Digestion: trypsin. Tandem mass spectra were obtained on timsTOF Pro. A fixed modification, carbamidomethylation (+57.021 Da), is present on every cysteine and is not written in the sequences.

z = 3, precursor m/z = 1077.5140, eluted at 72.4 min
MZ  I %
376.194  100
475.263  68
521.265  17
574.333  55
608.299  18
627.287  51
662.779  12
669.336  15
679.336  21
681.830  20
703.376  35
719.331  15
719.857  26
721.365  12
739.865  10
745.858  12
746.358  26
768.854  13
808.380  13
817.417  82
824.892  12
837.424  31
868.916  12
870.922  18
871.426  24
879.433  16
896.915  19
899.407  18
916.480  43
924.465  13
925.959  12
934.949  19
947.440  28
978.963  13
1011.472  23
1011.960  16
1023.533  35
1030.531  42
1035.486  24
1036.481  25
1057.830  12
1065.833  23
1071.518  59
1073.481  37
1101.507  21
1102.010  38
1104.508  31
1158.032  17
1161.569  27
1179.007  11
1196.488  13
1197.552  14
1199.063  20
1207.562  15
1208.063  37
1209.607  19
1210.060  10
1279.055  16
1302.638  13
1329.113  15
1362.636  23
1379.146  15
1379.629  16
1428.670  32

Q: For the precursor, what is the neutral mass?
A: 3229.520 Da, the result of (m/z minus 1.00728) times 3.

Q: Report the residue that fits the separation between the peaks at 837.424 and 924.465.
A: The separation is 87.041, consistent with serine (S) at residue mass 87.032.

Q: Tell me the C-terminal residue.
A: Arginine, written R.

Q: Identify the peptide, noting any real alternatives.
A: LNDHFPLSVWQTGSGTQSNMNVNEVVSNR (confident)

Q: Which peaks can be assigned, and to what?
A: {"y(3)": 376.194, "y(4)": 475.263, "y(5)": 574.333, "b(5)": 627.287, "b(11)++": 669.336, "y(12)++": 681.830, "y(6)": 703.376, "b(12)++": 719.857, "b(13)-NH3++": 739.865, "y(13)++": 745.858, "y(7)": 817.417, "y(15)++": 824.892, "b(7)": 837.424, "b(16)++": 870.922, "b(16)++ 13C": 871.426, "y(17)++": 896.915, "y(8)": 916.480, "b(8)": 924.465, "b(17)-H2O++": 925.959, "b(17)++": 934.949, "y(18)++": 947.440, "y(19)++": 1011.472, "b(9)": 1023.533, "y(9)": 1030.531, "b(19)++": 1035.486, "p-H2O+++": 1071.518, "y(20)++": 1104.508, "b(21)++": 1158.032, "y(10)": 1161.569, "y(22)++": 1197.552, "b(22)-NH3++": 1199.063, "b(22)++": 1207.562, "b(22)++ 13C": 1208.063, "b(10)": 1209.607, "y(24)++": 1302.638, "b(24)++": 1329.113, "y(12)": 1362.636}

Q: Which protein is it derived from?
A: fumarate hydratase (EDS130_LOCUS11075, A0A814BAS8, Adineta ricciae), residues 133 to 161.